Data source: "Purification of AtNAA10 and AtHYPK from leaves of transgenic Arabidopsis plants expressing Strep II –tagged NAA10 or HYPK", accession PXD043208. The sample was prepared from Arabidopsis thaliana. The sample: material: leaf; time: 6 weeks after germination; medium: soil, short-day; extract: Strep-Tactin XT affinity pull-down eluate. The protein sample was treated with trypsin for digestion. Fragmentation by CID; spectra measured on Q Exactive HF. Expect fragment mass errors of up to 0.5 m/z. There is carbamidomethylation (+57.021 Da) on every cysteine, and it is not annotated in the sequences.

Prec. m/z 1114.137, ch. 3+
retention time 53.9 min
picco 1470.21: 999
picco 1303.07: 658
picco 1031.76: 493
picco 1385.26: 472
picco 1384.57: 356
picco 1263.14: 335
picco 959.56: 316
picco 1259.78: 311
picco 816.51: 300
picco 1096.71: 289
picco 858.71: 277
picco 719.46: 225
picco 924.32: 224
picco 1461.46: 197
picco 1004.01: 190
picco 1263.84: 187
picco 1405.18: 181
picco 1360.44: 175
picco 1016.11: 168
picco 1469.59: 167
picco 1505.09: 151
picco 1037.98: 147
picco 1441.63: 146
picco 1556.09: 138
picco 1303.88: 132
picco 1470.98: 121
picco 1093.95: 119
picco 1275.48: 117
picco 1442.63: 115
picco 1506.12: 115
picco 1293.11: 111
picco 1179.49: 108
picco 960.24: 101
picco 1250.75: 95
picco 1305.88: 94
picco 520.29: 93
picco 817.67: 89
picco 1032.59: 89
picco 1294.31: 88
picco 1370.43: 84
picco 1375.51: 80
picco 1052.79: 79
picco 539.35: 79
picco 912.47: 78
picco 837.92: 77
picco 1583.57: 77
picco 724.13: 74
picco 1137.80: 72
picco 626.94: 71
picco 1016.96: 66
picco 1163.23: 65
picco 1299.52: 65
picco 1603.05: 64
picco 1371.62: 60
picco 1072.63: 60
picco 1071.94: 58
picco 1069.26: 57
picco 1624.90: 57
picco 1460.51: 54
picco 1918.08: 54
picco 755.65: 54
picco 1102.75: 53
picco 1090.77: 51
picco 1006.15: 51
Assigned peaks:
719.46  y6
816.51  y7 +P
858.71  y14^2
924.32  y15^2 +M
959.56  y16^2 +A
1016.11  y17^2 +I
1072.63  y18^2 +I
1384.57  y23^2
1469.59  y25^2 +GN
1505.09  y26^2 +A
1004.01  y26^3
1556.09  y27^2 +T
1263.14  b22^2
1583.57  b28^2
1179.49  b11-18
1360.44  b24-18^2 or b24-17^2
817.67  y7 M+1
Peptide: ETTAGNYSEDEIIAMLHECNMDPDETAQR
ID confidence: high, 90%
Mods: only the fixed ones | Theoretical neutral mass: 3339.3966 Da | Share of listed intensity explained: 32% | Bonds covered: 12 of 28 | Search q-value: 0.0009